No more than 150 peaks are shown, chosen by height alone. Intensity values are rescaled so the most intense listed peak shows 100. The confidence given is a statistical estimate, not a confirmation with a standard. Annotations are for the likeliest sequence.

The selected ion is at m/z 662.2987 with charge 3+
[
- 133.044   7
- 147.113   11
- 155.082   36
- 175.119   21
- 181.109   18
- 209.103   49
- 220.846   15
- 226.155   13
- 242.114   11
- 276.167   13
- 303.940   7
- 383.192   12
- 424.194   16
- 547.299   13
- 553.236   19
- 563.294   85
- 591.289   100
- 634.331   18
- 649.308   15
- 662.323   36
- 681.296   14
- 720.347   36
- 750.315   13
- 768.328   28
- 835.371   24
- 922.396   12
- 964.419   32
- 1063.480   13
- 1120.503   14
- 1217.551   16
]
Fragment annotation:
175.119	y(1) +R
276.167	y(2) +T
649.308	y(5) +NC[Carbamidomethyl]V
720.347	y(6) +A
835.371	y(7) +D
964.419	y(8) +E
1063.480	y(9) +V
1120.503	y(10) +G
1217.551	y(11) +P
209.103	b(2) +HA
424.194	b(4) +SQ
553.236	b(5) +E
681.296	b(6) +Q
768.328	b(7) +S
922.396	b(9) +PG
750.315	b(7)-H2O
181.109	a(2)
155.082	internal-PG
242.114	internal-SPG
383.192	internal-PGVE
133.044	imm. C(cam)
Match: HASQEQSPGVEDANC[Carbamidomethyl]VTR
How sure: confident, 99%
Runners-up: n/a
PTMs: carbamidomethylation on C15
Chemical formula: C78H125N27O32S
Error: +1.9 ppm
Share of listed intensity explained: 59%
Organism: Equus caballus
Measured neutral mass: 1983.874 Da
Residues the ladder does not order: H1-A2, S3-Q4, N14-V16

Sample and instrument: Derived from Equus caballus. Recorded for this sample: material: synovial fluid; health: osteochondrosis; extract: ProteoMiner low-abundance protein enrichment, on-bead tryptic digest. Protease for the digest: trypsin. Spectra were acquired on Q Exactive.